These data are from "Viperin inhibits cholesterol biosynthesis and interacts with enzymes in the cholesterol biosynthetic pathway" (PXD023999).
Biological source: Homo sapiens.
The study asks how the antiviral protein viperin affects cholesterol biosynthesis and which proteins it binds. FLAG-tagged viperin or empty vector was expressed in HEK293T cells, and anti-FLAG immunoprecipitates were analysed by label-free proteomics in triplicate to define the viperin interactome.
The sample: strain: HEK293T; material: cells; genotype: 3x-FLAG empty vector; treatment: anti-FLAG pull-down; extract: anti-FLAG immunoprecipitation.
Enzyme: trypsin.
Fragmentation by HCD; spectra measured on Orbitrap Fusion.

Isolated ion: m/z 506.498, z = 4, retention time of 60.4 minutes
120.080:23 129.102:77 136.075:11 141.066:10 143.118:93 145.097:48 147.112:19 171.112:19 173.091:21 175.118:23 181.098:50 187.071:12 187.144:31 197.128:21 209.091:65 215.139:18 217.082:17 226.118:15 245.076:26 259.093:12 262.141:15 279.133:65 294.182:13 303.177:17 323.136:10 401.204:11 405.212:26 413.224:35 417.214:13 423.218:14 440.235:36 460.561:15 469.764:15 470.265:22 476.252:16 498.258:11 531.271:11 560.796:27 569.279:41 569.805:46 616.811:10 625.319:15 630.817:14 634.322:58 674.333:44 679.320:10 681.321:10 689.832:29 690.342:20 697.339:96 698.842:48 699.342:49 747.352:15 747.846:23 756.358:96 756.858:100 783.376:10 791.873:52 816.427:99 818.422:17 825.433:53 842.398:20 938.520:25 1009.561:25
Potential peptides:
1. EPLTADEEEALKQEHQR (confidence 0.99)
Modified residues: none
Calculated monoisotopic mass: 2021.9654 Da
Intensity explained: 64%
Bond coverage: 14 of 16
Taxon: Homo sapiens
Observed mass: 2021.963 Da
Peak annotations:
* 756.858 = y12++ isotope
* 756.358 = y12++
* 697.339 = y5
* 209.091 = b2-H2O
* 634.322 = y10++
* 825.433 = y6
* 791.873 = y13++
* 699.342 = y11++ isotope
* 698.842 = y11++
* 145.097 = internal-TA-CO
* 569.805 = y9++
* 569.279 = y4
* 440.235 = y3
* 413.224 = y6++
* 187.144 = internal-LT-CO
* 689.832 = y11-H2O++
* 560.796 = y9-H2O++
* 245.076 = internal-DE
* 1009.561 = y8
* 938.520 = y7
* 747.846 = y12-NH3++
* 175.118 = y1
* 173.091 = internal-TA
* 197.128 = internal-LT-H2O
* 690.342 = y11-NH3++
* 842.398 = y14++
* 215.139 = internal-LT
* 217.082 = internal-DE-CO
* 303.177 = y2
* 469.764 = y7++
* 625.319 = y10-H2O++
* 747.352 = y12-H2O++
* 423.218 = y10+++
* 187.071 = internal-AD
* 259.093 = internal-EE
* 401.204 = internal-LTAD
* 498.258 = internal-PLTAD
* 679.320 = y5-H2O
* 783.376 = b14-H2O++